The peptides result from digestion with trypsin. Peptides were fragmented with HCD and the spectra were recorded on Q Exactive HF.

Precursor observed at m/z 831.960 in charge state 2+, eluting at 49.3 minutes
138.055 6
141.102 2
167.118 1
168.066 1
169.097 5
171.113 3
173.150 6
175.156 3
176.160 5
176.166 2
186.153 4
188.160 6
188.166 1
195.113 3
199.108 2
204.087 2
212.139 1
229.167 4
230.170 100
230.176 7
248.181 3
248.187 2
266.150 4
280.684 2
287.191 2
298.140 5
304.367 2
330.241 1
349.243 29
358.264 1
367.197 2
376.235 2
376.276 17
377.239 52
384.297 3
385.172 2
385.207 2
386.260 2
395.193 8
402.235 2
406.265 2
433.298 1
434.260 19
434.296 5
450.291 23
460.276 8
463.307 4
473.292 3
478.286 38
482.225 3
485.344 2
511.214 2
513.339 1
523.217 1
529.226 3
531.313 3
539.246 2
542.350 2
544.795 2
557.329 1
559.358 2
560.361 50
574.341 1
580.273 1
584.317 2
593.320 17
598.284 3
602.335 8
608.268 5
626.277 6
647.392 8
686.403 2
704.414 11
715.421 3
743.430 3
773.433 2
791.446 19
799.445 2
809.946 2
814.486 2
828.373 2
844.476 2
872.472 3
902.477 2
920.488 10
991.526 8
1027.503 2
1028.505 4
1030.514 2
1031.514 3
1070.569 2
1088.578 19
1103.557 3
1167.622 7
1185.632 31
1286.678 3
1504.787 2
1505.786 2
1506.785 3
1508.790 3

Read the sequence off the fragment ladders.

The precursor at m/z 831.960, charge 2+, has a neutral mass of 1661.905 Da.

y series, C-terminal residue first, counted from water plus a proton (19.018):
y1 376.276: +357.258 = K(+229.16)
y2 463.307: +87.031 = S
y3 560.361: +97.054 = P
y4 647.392: +87.031 = S
y5 704.414: +57.022 = G
y6 791.446: +87.032 = S
y7 920.488: +129.042 = E
y8 991.526: +71.038 = A
y9 1088.578: +97.052 = P
y10 1185.632: +97.054 = P
y11 1286.678: +101.046 = T
What remains between the final y ion and the whole peptide (MH+)? 376.23 = F with the terminal +229.16

Series: b; read from: N-terminus; start: a proton (1.007):
b1 377.239: +376.232 = F with the terminal +229.16
b2 478.286: +101.047 = T
b? 743.430: +265.144 = residues left unassigned
b? 872.472: +129.042 = E
b? 1103.557: +231.085 = a gap that fits A + C(+57.02) (order open)
From the last b ion up to MH+ less water: 541.35 = residues left unassigned

The peptide comes out as [+229.1629]-FTPPAESGSPSK[+229.1629], calculated mass 1661.903 Da.

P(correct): 0.99
Marked peaks: tag ion 230.170 | b(1) 377.239 | y(3) 560.361 | b(2) 478.286 | y(10) 1185.632 | a(1) 349.243 | a(2) 450.291 | y(6) 791.446 | y(9) 1088.578 | y(10)^2 593.320 | y(1) 376.276 | y(5) 704.414 | y(7) 920.488 | int. PPAE 395.193 | b(2)-H2O 460.276 | y(4) 647.392 | y(8) 991.526 | y(10)-H2O 1167.622 | int. PAE 298.140 | int. PA 169.097 | y(2) 463.307 | int. PPA 266.150 | b(9) 1103.557 | int. PPAES 482.225 | b(6) 872.472 | int. TP-CO 171.113 | int. PP 195.113 | b(5) 743.430 | int. PAESGS 529.226 | y(11) 1286.678 | y(9)-H2O 1070.569 | y(7)-H2O 902.477 | int. TP 199.108 | int. TPPA 367.197 | int. PAES 385.172 | y(3)-H2O 542.350 | int. PPAESG 539.246 | int. PA-CO 141.102 | y(9)^2 544.795 | y(5)-H2O 686.403 | a(6) 844.476 | y(6)-H2O 773.433 | y(10)-H2O^2 584.317 | y(1)-H2O 358.264 | b(3)-H2O 557.329 | int. PP-CO 167.118